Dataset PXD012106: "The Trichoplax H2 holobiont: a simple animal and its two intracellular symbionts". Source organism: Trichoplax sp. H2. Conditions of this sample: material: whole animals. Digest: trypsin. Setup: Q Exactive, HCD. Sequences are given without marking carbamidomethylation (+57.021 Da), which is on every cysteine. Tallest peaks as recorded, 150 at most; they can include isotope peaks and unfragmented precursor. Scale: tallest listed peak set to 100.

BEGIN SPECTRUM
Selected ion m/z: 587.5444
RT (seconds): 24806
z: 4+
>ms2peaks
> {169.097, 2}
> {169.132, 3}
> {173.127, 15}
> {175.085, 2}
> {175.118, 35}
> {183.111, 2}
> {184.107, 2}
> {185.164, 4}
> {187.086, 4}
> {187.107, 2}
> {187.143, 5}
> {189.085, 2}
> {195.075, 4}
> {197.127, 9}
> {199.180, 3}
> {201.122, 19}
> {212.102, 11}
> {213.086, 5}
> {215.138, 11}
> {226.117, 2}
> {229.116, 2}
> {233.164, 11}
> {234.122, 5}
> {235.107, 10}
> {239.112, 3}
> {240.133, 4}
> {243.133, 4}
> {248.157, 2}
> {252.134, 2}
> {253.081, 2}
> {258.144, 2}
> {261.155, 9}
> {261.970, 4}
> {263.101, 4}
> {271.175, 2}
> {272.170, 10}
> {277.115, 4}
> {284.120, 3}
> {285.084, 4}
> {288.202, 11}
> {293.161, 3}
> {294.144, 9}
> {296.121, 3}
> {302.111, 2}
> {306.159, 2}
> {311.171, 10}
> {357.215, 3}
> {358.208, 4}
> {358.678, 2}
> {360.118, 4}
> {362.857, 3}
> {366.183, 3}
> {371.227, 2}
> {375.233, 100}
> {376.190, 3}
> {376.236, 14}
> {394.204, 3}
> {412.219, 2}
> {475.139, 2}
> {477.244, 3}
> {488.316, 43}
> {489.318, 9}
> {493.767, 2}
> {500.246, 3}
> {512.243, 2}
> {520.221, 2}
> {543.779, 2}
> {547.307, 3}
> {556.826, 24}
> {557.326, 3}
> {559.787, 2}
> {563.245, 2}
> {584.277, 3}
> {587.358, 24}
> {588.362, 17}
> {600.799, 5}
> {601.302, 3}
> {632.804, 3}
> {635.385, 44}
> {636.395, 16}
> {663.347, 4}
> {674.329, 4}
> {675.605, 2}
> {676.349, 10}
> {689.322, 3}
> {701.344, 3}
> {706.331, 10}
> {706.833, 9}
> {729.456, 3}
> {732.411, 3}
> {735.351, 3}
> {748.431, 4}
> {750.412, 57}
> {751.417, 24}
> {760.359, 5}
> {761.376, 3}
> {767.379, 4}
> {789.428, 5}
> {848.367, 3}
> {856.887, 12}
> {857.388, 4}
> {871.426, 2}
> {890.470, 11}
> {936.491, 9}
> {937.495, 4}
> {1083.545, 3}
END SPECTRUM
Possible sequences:
- NPVTHLKDPDM[Oxidation]FWDFISLR (confidence 0.99)
Error: +0.8 ppm
Intensity explained: 64%
Cleavages seen: 11 of 18
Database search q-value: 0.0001
From protein: Catalase (TRIADDRAFT_63434, B3SC13)
Measured neutral mass: 2346.148 Da
Order not fixed by the main ion series: N1-P2, H5-M11
Peak annotations: 175.12 y1, 288.20 y2, 375.23 y3, 488.32 y4, 635.39 y5, 750.41 y6, 936.49 y7, 1083.55 y8, 212.10 b2, 311.17 b3, 412.22 b4, 632.80 b11^2, 706.33 b12^2, 856.89 b14^2, 271.18 y2-17, 358.21 y3-17, 195.08 b2-17, 293.16 b3-18, 294.14 b3-17, 394.20 b4-18, 848.37 b14-17^2, 184.11 a2, 169.13 PV-28 internal, 173.13 VT-28 internal, 183.11 VT-18 internal, 197.13 PV internal, 201.12 VT internal, 213.09 DP internal, 235.11 DF-28 internal, 239.11 TH internal, 263.10 DF internal, 302.11 WD internal, 360.12 PDM[Oxidation] internal, 376.24 y3 13C, 489.32 y4 13C, 636.40 y5 13C, 706.83 b12^2 13C, 751.42 y6 13C, 857.39 b14^2 13C, 937.50 y7 13C
Probable co-eluting peptide: ANFDQLALTLEDAITK/3 at m/z 588.31, with 547.31 y5, 676.35 y6, 689.32 b6, 760.36 b7, 789.43 y7